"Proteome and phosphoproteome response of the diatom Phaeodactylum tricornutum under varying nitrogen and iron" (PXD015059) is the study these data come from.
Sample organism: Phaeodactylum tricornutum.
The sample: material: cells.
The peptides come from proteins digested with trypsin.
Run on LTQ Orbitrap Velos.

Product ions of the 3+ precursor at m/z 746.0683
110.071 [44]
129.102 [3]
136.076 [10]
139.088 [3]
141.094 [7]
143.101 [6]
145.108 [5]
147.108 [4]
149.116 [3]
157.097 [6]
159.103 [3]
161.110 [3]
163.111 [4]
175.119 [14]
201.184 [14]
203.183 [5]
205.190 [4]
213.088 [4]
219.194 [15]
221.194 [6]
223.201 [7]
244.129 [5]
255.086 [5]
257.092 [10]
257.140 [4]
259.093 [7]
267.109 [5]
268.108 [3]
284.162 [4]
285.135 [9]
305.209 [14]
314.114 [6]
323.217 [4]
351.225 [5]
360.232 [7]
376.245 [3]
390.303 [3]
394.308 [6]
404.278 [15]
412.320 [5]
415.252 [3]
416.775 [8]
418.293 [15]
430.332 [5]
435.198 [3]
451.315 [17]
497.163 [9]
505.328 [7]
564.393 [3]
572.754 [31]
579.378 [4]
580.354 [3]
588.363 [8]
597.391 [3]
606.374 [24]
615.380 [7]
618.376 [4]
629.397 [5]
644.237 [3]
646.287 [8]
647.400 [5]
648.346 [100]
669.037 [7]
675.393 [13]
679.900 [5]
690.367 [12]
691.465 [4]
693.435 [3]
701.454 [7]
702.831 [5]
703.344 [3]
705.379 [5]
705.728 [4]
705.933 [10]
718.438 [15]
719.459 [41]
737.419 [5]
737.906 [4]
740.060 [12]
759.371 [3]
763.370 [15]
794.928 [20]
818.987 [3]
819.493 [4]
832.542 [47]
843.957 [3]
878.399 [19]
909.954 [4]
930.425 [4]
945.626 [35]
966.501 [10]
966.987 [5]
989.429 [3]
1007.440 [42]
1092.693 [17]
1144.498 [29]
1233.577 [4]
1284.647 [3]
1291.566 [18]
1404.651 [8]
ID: [iTRAQ8plex]-LSTILLFHEDDPVNYR
Estimated probability: 0.99
Precursor mass error: -0.5 ppm; Intensity explained: 64%; Bond coverage: 12 of 15; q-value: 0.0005; Protein's organism: Phaeodactylum tricornutum; Measured neutral mass: 2235.183 Da
Matched peaks: y5 at 648.35, b5 at 832.54, Imm-H at 110.07, y8 at 1007.44, b4 at 719.46, b6 at 945.63, y9(2+) at 572.75, y9 at 1144.50, b3 at 606.37, b11(2+) at 794.93, y7 at 878.40, y10 at 1291.57, b7 at 1092.69, b1 at 418.29, y6 at 763.37, y1 at 175.12, precursor-18(3+) at 740.06, Imm-Y at 136.08, int(HEDD) at 497.16, int(FH) at 285.14, y10(2+) at 646.29, y11 at 1404.65, b3-18 at 588.36, b4-18 at 701.45, b8(2+) at 615.38, b2 at 505.33, b9(2+) at 679.90, b10(2+) at 737.42, int(HE) at 267.11, y11(2+) at 702.83, a4 at 691.47, int(FH-28) at 257.14, int(DP) at 213.09, y15(2+) at 909.95, y3-17 at 435.20, y8-18 at 989.43, int(STIL) at 415.25, a1 at 390.30, y12(2+) at 759.37